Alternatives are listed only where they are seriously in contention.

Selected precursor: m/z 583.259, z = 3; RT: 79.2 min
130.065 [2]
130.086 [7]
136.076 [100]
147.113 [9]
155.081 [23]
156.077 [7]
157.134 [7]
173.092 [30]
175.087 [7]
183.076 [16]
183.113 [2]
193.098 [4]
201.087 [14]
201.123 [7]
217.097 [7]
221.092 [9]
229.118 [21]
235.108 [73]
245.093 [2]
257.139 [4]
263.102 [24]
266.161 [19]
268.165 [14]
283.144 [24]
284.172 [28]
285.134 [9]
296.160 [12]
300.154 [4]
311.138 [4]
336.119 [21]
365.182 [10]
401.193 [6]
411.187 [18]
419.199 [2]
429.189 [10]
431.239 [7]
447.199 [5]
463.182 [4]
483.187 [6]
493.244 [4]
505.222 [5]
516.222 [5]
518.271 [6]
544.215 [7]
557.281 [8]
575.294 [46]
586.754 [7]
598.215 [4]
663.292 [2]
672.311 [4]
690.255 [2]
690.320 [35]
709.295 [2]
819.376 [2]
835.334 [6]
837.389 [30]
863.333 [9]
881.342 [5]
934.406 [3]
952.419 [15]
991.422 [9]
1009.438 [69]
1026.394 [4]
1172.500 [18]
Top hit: EAIDFYGDFDGSFHK [almost certain]
Chemical formula: C81H106N18O26; Precursor neutral mass: 1746.755 Da; Residues the ladder does not order: E1-A2, I3-F5
Peak identities: 136.08 Y immonium, 235.11 SF internal, 1009.44 y9, 575.29 y5, 690.32 y6, 837.39 y7, 173.09 a2, 284.17 y2, 263.10 DF internal, 283.14 FY-CO internal, 336.12 YGD internal, 229.12 ID internal, 266.16 y2-H2O, 411.19 b4-H2O, 1172.50 y10, 183.08 b2-H2O, 952.42 y8, 201.09 b2, 296.16 b3-H2O, 429.19 GSFH internal, 991.42 y9-H2O, 147.11 y1, 221.09 YG internal, 285.13 FH internal, 557.28 y5-H2O, 130.09 y1-NH3, 431.24 y3, 217.10 SF-H2O internal, 586.75 y10^2, 201.12 ID-CO internal, 518.27 y4, 483.19 DFYG internal, 505.22 y9^2, 672.31 y6-H2O, 257.14 FH-CO internal, 311.14 FY internal, 300.15 AID internal, 193.10 YG-CO internal, 934.41 y8-H2O, 709.30 y12-NH3^2, 819.38 y7-H2O, 419.20 y7^2

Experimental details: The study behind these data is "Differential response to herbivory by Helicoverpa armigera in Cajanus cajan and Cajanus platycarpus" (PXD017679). The sample was obtained from Cajanus cajan. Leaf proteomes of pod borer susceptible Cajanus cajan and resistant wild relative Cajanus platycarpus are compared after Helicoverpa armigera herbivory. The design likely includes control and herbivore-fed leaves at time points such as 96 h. Recorded for this sample: material: leaf. Digestion enzyme: trypsin. The data come from Q Exactive HF.